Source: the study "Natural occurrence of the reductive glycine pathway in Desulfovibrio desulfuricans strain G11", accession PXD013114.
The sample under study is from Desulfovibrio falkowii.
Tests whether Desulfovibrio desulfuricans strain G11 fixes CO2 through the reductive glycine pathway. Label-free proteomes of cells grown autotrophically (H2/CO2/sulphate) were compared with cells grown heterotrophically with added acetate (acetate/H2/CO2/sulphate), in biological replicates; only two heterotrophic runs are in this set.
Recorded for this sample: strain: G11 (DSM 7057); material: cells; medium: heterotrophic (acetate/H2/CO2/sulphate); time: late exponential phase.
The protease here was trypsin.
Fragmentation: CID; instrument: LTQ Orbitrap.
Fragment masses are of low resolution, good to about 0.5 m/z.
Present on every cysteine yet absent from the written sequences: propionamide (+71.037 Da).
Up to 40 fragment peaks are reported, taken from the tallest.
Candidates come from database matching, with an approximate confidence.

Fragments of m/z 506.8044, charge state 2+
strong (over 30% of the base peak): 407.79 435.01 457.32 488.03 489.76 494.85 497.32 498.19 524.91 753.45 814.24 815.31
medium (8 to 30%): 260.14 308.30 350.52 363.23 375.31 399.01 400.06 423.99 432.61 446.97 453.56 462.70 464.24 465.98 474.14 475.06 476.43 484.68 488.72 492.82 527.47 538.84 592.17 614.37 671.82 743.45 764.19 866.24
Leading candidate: VVAEKPELK
Chance of being right: 99%
Chemical formula: C46H81N11O14; Mass error: -2.2 ppm; Matched intensity: 37%; Source protein: Cytochrome c3 family protein (Defa_01760, A0ABQ0E4Q9); Residues: 107-115
Marked peaks: y2 260.14, y5 614.37, y6 743.45, y7 814.24, y7++ 407.79, y8++ 457.32, b5 527.47, b7 753.45, b4 or y7-H2O++ 399.01, precursor-H2O++ 497.32